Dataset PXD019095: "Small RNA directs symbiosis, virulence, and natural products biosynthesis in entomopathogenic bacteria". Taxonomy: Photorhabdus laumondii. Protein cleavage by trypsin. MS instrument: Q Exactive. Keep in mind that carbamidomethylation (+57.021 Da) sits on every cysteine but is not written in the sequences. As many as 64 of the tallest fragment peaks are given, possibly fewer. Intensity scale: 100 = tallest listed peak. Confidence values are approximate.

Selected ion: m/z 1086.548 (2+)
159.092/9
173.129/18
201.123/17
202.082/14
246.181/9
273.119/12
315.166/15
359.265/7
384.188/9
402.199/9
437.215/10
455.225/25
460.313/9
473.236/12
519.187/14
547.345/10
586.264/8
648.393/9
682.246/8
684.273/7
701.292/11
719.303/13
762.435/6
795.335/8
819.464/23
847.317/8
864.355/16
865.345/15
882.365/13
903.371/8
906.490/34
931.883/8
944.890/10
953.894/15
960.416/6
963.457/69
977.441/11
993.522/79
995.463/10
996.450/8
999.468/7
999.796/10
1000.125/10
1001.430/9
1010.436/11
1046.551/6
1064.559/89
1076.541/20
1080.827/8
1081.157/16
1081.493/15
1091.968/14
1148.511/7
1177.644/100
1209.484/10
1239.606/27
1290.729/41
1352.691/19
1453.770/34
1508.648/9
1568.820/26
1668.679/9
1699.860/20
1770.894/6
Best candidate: TVNSAMDYILASSGNTSTLVK
P(correct): 0.99
Formula: C92H154N24O34S | Explained intensity: 62% | Protein match: Uncharacterized protein (GPY51_03190, A0A6L9JNA3) | Residues: 166-186 | Organism: Photorhabdus laumondii | Measured neutral mass: 2171.081 Da
Assignments:
159.092/9 unassigned
173.129/18 a2
201.123/17 b2
202.082/14 internal NS
246.181/9 y2
273.119/12 internal NSA
315.166/15 b3
359.265/7 y3
384.188/9 b4-H2O
402.199/9 b4
437.215/10 unassigned
455.225/25 b5-H2O
460.313/9 y4
473.236/12 b5
519.187/14 unassigned
547.345/10 y5
586.264/8 b6-H2O
648.393/9 y6
682.246/8 unassigned
684.273/7 unassigned
701.292/11 b7-H2O
719.303/13 b7
762.435/6 y7
795.335/8 unassigned
819.464/23 y8
847.317/8 unassigned
864.355/16 b8-H2O
865.345/15 b8-NH3
882.365/13 b8
903.371/8 unassigned
906.490/34 y9
931.883/8 unassigned
944.890/10 unassigned
953.894/15 unassigned
960.416/6 unassigned
963.457/69 unassigned
977.441/11 b9-H2O
993.522/79 y10
995.463/10 unassigned
996.450/8 unassigned
999.468/7 unassigned
999.796/10 unassigned
1000.125/10 unassigned
1001.430/9 unassigned
1010.436/11 unassigned
1046.551/6 y11-H2O
1064.559/89 y11
1076.541/20 unassigned
1080.827/8 unassigned
1081.157/16 unassigned
1081.493/15 unassigned
1091.968/14 unassigned
1148.511/7 unassigned
1177.644/100 y12
1209.484/10 unassigned
1239.606/27 unassigned
1290.729/41 y13
1352.691/19 unassigned
1453.770/34 unassigned
1508.648/9 unassigned
1568.820/26 y15
1668.679/9 unassigned
1699.860/20 y16
1770.894/6 y17